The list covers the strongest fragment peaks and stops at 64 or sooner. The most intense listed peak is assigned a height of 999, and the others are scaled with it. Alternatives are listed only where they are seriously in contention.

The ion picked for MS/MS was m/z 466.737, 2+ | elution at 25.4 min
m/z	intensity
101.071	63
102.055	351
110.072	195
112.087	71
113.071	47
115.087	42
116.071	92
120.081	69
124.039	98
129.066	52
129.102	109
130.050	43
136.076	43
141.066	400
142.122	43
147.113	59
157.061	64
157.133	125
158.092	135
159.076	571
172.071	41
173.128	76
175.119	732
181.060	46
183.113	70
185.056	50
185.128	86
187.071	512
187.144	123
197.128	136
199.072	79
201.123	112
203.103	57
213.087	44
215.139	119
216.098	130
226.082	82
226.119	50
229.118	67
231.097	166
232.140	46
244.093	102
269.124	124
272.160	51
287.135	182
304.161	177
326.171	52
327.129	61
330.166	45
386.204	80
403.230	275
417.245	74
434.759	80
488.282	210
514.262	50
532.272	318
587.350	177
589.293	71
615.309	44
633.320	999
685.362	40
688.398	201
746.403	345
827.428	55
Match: GEITEVER
Match confidence: very high, 99%
PTMs: none
Formula: C38H65N11O16
Share of listed intensity explained: 62%
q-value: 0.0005
Observed mass: 931.459 Da
What each peak is: 102.055 -> Imm-E | 112.087 -> Imm-R-NH3 | 158.092 -> y1-NH3 | 159.076 -> a2 | 175.119 -> y1 | 187.071 -> b2 | 187.144 -> internal IT-CO | 197.128 -> internal IT-H2O | 201.123 -> internal EV-CO | 203.103 -> internal TE-CO | 213.087 -> internal TE-H2O | 215.139 -> internal IT | 229.118 -> internal EV | 231.097 -> internal TE | 272.160 -> a3 | 287.135 -> y2-NH3 | 304.161 -> y2 | 330.166 -> internal TEV | 386.204 -> y3-NH3 | 403.230 -> y3 | 514.262 -> y4-H2O | 532.272 -> y4 | 615.309 -> y5-H2O | 633.320 -> y5 | 746.403 -> y6

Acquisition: The origin of the sample is Synechococcus elongatus PCC 7942 = FACHB-805. Conditions of this sample: strain: PCC 7942; material: isolated thylakoid membranes; genotype: wild type; medium: BG11; treatment: growth light (40 µmol photons m-2 s-1); time: 14 days. Proteins were proteolysed with trypsin. MS used: Q Exactive.